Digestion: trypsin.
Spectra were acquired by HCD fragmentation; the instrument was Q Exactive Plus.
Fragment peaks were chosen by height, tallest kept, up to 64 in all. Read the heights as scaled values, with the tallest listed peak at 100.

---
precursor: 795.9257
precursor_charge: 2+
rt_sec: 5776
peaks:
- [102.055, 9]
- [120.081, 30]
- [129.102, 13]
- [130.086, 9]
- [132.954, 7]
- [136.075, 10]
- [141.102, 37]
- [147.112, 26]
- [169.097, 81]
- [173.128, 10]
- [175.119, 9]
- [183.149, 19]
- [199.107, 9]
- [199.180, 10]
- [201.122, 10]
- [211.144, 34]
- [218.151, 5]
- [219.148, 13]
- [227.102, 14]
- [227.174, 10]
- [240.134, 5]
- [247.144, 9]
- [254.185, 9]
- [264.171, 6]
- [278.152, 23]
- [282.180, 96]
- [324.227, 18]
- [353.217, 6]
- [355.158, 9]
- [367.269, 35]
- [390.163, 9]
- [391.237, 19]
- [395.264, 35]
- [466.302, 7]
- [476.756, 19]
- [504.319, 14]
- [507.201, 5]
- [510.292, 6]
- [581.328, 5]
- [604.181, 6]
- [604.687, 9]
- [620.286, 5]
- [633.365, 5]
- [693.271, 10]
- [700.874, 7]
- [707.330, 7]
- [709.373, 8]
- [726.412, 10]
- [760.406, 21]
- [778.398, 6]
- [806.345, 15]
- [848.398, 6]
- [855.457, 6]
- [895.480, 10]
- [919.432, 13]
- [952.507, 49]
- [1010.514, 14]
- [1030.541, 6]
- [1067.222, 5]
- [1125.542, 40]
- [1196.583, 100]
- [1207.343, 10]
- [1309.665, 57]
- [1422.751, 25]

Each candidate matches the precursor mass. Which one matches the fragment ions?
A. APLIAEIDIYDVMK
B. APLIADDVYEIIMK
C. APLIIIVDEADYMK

Candidate B. How many b and y ions does each candidate match? 11 for A, 16 for B and 9 for C.

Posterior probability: 99%
Assigned peaks: 102.06 imm. E | 129.10 y1-H2O | 130.09 y1-NH3 | 136.08 imm. Y | 141.10 a2 | 147.11 y1 | 169.10 b2 | 183.15 int(PL-CO) | 199.18 int(LI-CO) | 211.14 int(PL) | 227.17 int(LI) | 254.19 a3 | 264.17 b3-H2O | 278.15 y2 | 282.18 b3 | 324.23 int(PLI) | 367.27 a4 | 391.24 y3 | 395.26 b4 | 466.30 b5 | 504.32 y4 | 510.29 int(PLIAD) | 581.33 b6 | 633.37 y5 | 760.41 y13^2+ | 1010.51 y8 | 1125.54 y9 | 1196.58 y10 | 1309.67 y11 | 1422.75 y12